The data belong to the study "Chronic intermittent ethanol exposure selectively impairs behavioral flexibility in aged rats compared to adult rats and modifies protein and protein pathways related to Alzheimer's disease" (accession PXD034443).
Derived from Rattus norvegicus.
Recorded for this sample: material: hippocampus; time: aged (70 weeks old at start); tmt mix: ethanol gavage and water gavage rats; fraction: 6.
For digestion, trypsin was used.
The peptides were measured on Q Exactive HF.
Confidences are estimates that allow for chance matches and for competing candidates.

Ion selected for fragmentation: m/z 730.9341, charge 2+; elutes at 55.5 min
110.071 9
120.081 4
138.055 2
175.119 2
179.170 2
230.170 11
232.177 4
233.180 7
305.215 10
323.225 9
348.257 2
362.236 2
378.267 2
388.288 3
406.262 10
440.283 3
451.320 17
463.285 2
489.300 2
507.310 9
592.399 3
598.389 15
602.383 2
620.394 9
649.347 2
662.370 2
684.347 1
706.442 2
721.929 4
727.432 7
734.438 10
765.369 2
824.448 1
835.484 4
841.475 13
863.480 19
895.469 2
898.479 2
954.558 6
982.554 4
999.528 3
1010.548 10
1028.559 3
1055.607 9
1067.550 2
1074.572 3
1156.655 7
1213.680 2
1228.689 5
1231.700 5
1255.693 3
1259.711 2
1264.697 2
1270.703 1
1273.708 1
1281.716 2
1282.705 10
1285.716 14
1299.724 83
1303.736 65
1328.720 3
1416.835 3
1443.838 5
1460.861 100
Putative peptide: [+304.2071]-TTLNEFK[+304.2071]
Estimated probability: 99%
Close rivals: -
Mods: a TMTpro tag on the N-terminus and a TMTpro tag on K7
Elemental formula: C54[13C]14H111N11[15N]4O19
Error: +0.3 ppm
Intensity explained: 49%
Backbone bonds with an ion: 6 of 6
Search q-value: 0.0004
Protein match: Serine/threonine-protein kinase RIO3 (Riok3, D3ZND9)
Protein's organism: Rattus norvegicus
Annotated peaks:
ion	m/z
parent	1460.861
b5	863.480
y1	451.320
y2	598.389
y4	841.475
b1	406.262
b4	734.438
intact tag	305.215
b6	1010.548
b3	620.394
b2	507.310
y6	1055.607
y3	727.432
y5	954.558
a5	835.484
parent-H2O^2	721.929
a6	982.554
immonium F	120.081
a3	592.399
b3-H2O	602.383
a1	378.267
b2-H2O	489.300
a4	706.442
y4-NH3	824.448